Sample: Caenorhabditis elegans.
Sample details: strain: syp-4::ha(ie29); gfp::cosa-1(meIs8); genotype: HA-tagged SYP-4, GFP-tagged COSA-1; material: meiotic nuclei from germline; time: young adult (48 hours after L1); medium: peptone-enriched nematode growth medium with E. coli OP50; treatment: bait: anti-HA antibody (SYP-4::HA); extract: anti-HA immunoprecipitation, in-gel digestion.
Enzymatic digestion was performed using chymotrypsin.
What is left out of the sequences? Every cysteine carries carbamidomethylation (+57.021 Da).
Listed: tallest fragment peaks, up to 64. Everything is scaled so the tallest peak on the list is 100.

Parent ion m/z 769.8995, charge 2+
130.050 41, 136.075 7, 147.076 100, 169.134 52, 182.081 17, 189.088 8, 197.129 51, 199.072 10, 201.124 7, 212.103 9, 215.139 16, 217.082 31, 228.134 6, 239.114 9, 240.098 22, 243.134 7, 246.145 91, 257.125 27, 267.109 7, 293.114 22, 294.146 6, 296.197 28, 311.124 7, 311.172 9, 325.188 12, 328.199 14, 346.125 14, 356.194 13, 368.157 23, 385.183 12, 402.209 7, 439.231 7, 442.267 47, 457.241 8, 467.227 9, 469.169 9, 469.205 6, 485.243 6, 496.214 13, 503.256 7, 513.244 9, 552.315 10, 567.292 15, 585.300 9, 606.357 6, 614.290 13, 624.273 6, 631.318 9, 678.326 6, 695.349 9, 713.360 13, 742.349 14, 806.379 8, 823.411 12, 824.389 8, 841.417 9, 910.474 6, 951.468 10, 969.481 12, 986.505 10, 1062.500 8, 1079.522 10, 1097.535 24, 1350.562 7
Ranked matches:
  GGLGATQQQQQPVVQ 99%
Calculated mass: 1537.7849 Da; Mass error: -0.3 ppm; Bonds covered: 10 of 14; Protein's organism: Caenorhabditis elegans; Residues whose order the peaks leave open: G1-L3, G4-A5, P12-V13
Peak labels: y1 (147.076), y2 (246.145), int. PV-CO (169.134), int. PV (197.129), y4 (442.267), y1-NH3 (130.050), int. PVV (296.197), int. QQ (257.125), b11 (1097.535), b7-H2O (567.292), a5 (328.199), b5 (356.194), b8 (713.360), b10 (969.481), b9-H2O (823.411), int. QPV (325.188), int. QQQ (385.183), b10-H2O (951.468), b11-H2O (1079.522), b9 (841.417), int. QQQQ (513.244), b8-H2O (695.349), b7 (585.300), b9-NH3 (824.389), b6 (457.241), b6-H2O (439.231), b3 (228.134)